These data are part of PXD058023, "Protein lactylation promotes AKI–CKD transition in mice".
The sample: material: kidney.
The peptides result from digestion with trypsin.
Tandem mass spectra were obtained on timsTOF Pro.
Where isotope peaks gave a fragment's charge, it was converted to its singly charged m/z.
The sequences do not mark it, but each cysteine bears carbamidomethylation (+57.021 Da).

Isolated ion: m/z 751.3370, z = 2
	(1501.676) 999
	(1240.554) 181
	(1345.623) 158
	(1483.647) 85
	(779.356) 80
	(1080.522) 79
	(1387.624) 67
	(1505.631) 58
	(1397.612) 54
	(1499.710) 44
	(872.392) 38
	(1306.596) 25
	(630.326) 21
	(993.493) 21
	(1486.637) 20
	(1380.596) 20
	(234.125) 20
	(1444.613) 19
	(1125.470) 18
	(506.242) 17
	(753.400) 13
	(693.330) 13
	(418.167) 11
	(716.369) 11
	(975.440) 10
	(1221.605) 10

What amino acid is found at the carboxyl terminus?
That is lysine (K).

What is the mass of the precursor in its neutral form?
Subtract 1.00728 from the m/z and multiply the result by 2: 1500.659 Da.

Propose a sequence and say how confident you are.
NFCSK(+86.04)SWEETK
Match probability: 0.90

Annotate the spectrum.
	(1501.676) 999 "precursor"
	(1240.554) 181 "y9"
	(1345.623) 158 "none"
	(1483.647) 85 "none"
	(779.356) 80 "y6"
	(1080.522) 79 "y8"
	(1387.624) 67 "y10"
	(1505.631) 58 "none"
	(1397.612) 54 "none"
	(1499.710) 44 "none"
	(872.392) 38 "none"
	(1306.596) 25 "none"
	(630.326) 21 "none"
	(993.493) 21 "y7"
	(1486.637) 20 "none"
	(1380.596) 20 "none"
	(234.125) 20 "a2"
	(1444.613) 19 "none"
	(1125.470) 18 "b8"
	(506.242) 17 "y4"
	(753.400) 13 "none"
	(693.330) 13 "none"
	(418.167) 11 "none"
	(716.369) 11 "none"
	(975.440) 10 "none"
	(1221.605) 10 "none"

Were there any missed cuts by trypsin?
Zero.

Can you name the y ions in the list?
y4, y6, y7, y8, y9 and y10.

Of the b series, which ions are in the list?
b8.